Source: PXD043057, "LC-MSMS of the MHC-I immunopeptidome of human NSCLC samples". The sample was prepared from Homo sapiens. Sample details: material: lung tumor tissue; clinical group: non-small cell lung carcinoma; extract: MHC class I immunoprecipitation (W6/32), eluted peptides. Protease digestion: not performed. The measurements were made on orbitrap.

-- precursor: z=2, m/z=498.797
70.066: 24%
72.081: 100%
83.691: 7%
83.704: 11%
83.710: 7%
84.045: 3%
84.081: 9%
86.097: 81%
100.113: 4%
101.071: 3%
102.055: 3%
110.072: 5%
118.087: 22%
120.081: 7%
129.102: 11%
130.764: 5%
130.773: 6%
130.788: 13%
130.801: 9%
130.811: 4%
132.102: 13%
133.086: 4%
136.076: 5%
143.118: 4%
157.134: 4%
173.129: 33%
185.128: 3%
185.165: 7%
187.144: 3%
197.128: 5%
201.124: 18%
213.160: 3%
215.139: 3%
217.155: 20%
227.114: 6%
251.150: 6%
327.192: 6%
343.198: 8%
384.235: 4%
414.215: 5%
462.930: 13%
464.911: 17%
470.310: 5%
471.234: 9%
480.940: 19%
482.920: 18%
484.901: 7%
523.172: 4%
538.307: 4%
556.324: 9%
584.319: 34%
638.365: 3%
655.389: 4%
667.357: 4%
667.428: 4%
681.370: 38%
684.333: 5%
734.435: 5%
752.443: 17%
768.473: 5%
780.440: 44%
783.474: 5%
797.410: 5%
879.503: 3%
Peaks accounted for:
y_1: 118.09
y_2: 217.16
b_2: 251.15
b_3: 414.22
b_4: 471.23
b_5: 584.32
b_6: 681.37
b_7: 780.44
b_8: 879.50
b_4-18^2: 227.11
a_5: 556.32
a_7: 752.44
int. PV: 197.13
imm. P: 70.07
imm. V: 72.08
imm. L/I: 86.10
imm. H: 110.07
imm. Y: 136.08
What it could be:
#1 LHYGLPVVV - confident, 99%
Elemental formula: C49H77N11O11; Cleavages seen: 7 of 8; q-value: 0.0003; From protein: Catenin beta-1 (CTNNB1, P35222); Species: Homo sapiens; Order not shown by the fragments: L1-H2